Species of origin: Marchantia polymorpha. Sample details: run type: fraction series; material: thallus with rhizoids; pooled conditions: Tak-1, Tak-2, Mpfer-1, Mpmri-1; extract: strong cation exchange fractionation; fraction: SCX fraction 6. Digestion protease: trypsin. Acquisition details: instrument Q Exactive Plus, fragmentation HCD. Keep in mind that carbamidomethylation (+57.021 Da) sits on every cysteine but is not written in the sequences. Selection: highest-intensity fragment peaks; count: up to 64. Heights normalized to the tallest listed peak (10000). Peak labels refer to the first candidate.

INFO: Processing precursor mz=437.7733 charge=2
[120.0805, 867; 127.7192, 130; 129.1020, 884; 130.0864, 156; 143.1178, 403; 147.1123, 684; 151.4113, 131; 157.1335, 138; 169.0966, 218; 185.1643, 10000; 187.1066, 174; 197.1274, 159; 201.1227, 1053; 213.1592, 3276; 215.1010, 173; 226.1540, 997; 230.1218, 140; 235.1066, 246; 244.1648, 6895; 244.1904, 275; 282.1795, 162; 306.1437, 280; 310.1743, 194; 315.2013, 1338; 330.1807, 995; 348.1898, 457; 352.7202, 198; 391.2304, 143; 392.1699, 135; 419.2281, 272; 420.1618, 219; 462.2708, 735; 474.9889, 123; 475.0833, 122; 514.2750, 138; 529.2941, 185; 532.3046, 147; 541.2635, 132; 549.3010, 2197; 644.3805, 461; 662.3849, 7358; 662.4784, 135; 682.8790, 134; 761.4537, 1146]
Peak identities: 120.0805 -> immonium F, 129.1020 -> y1-H2O, 130.0864 -> y1-NH3, 147.1123 -> y1, 169.0966 -> int. AP, 185.1643 -> a2, 201.1227 -> int. LS, 213.1592 -> b2, 226.1540 -> y2-H2O, 235.1066 -> int. SF, 244.1648 -> y2, 306.1437 -> int. SFA, 315.2013 -> y3, 330.1807 -> int. LSF-H2O, 348.1898 -> int. LSF, 419.2281 -> int. LSFA, 462.2708 -> y4, 549.3010 -> y5, 644.3805 -> y6-H2O, 662.3849 -> y6, 761.4537 -> y7
Rank 1: LVLSFAPK (99%)
Elemental formula: C43H71N9O10
Calculated monoisotopic mass: 873.5324 Da
Precursor mass error: -0.4 ppm
Matched intensity: 91%
Backbone bonds with an ion: 7 of 7
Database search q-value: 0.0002
Precursor neutral mass: 873.532 Da